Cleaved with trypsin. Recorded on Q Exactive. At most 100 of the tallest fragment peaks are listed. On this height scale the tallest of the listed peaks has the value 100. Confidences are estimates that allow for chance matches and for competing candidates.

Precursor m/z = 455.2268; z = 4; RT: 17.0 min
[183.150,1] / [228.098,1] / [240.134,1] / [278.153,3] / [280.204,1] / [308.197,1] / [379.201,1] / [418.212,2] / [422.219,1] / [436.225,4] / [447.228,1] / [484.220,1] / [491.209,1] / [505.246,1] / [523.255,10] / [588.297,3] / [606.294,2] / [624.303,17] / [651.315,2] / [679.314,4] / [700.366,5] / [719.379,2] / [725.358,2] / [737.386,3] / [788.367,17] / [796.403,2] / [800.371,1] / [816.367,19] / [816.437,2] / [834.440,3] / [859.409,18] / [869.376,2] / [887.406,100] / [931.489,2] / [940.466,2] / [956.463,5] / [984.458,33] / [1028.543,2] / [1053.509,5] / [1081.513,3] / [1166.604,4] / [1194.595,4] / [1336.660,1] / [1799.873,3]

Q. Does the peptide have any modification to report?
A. Yes (carbamidomethylation on C5).

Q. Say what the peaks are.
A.
| m/z | ion |
|---|---|
| 278.153 | y2+ |
| 308.197 | internal PPL |
| 379.201 | y3+ |
| 418.212 | y4-H2O+ |
| 436.225 | y4+ |
| 484.220 | b8-NH3++ |
| 505.246 | y5-H2O+ |
| 523.255 | y5+ |
| 606.294 | y6-H2O+ |
| 624.303 | y6+ |
| 651.315 | a5+ |
| 679.314 | b5+ |
| 719.379 | y7-H2O+ |
| 737.386 | y7+ |
| 816.367 | b6+ |
| 816.437 | y8-H2O+ |
| 834.440 | y8+ |
| 859.409 | a7+ |
| 887.406 | b7+ |
| 931.489 | y9+ |
| 956.463 | a8+ |
| 984.458 | b8+ |
| 1053.509 | a9+ |
| 1081.513 | b9+ |
| 1166.604 | a10+ |
| 1194.595 | b10+ |

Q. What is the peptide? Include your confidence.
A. HRQPC(+57.02)HAPPLTSGTMK (firm, 99%)

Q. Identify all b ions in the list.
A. b5, b6, b7, b8, b9 and b10.

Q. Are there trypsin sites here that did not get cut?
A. 1 missed: after R2.

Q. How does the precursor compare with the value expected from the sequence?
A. Since the calculated m/z is 455.2279, the error works out to -2.4 ppm.